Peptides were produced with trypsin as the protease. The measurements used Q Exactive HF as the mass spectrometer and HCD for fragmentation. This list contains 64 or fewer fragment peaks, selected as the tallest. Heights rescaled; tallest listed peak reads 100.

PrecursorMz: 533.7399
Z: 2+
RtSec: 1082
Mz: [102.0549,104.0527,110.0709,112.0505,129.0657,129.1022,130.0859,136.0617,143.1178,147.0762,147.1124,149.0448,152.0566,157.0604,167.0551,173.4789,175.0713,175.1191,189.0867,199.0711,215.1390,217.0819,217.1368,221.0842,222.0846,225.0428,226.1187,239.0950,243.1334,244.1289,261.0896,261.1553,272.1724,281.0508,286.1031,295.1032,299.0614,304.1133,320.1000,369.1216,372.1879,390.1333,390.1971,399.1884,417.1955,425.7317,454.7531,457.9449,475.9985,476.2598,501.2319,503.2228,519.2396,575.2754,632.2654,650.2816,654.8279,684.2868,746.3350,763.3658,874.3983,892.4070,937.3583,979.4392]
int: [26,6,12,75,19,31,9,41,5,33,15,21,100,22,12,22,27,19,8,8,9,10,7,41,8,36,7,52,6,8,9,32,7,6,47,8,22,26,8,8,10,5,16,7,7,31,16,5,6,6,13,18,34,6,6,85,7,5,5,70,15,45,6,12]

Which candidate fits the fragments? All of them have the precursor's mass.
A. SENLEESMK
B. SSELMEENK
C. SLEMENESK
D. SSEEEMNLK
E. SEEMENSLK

Best fit: B
In terms of matched b and y ions, the counts are 3 for A, 11 for B, 2 for C, 6 for D and 3 for E.

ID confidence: almost certain
Fragment matches: 102.05 immonium E, 104.05 immonium M, 129.10 y1-H2O+, 130.09 y1-NH3+, 147.08 a2+, 147.11 y1+, 157.06 b2-H2O+, 175.07 b2+, 189.09 SE-CO internal, 199.07 SE-H2O internal, 215.14 EL-CO internal, 217.08 SE internal, 243.13 EL internal, 244.13 y2-NH3+, 261.09 ME internal, 261.16 y2+, 286.10 b3-H2O+, 304.11 b3+, 372.19 y3-H2O+, 390.13 MEE internal, 390.20 y3+, 399.19 b4-H2O+, 417.20 b4+, 501.23 y4-H2O+, 519.24 y4+, 632.27 y5-H2O+, 650.28 y5+, 746.34 y6-NH3+, 763.37 y6+, 874.40 y7-H2O+, 892.41 y7+, 979.44 y8+